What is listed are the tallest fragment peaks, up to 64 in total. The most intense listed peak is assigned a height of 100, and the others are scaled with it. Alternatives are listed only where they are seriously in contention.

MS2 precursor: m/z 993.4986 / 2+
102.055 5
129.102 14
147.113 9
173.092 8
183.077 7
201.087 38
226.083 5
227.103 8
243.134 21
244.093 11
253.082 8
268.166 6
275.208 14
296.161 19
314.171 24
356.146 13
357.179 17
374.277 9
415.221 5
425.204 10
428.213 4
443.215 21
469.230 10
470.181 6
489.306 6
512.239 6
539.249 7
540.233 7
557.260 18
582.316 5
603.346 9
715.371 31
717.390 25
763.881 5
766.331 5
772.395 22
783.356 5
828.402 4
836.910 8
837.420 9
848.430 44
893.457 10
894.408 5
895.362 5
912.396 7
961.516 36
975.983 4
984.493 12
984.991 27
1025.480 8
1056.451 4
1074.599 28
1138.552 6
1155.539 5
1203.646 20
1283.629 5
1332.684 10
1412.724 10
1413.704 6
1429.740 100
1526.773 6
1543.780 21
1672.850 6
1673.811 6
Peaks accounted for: 147.113 (y1 +K), 275.208 (y2 +K), 374.277 (y3 +V), 489.306 (y4 +D), 603.346 (y5 +N), 717.390 (y6 +N), 848.430 (y7 +M), 961.516 (y8 +L), 1074.599 (y9 +L), 1203.646 (y10 +E), 1332.684 (y11 +E), 1429.740 (y12 +P), 715.371 (y12^2), 1543.780 (y13 +N), 772.395 (y13^2), 836.910 (y14^2 +E), 893.457 (y15^2 +L), 201.087 (b2 +EA), 314.171 (b3 +L), 443.215 (b4 +E), 557.260 (b5 +N), 783.356 (b7 +PE), 912.396 (b8 +E), 1025.480 (b9 +L), 129.102 (y1-H2O), 763.881 (y13-NH3^2), 828.402 (y14-NH3^2), 183.077 (b2-H2O), 296.161 (b3-H2O), 425.204 (b4-H2O), 539.249 (b5-H2O), 540.233 (b5-NH3), 766.331 (b7-NH3), 895.362 (b8-NH3), 102.055 (a1), 173.092 (a2), 415.221 (a4), 984.493 (p-H2O^2), 984.991 (p-NH3^2), 226.083 (int. EN-H2O), 227.103 (int. PE), 243.134 (int. LE), 244.093 (int. EN), 356.146 (int. PEE), 357.179 (int. LEN), 428.213 (int. ALEN), 469.230 (int. PEEL), 582.316 (int. PEELL)
Interpretation: EALENPEELLMNNDVKK [high]
Mods: none
Monoisotopic mass: 1984.9776 Da
Bond coverage: 15 of 16
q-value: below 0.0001
Species: Cellulophaga lytica

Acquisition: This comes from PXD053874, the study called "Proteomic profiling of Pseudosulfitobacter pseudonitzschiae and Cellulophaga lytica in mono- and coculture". Species in the dataset: Cellulophaga lytica and Pseudosulfitobacter pseudonitzschiae. Sample details: material: cells from agar colonies; medium: RMAR agar (1.2% agar). Digest: trypsin. The mass spectrometer used was Orbitrap Exploris 480, with HCD as the fragmentation method.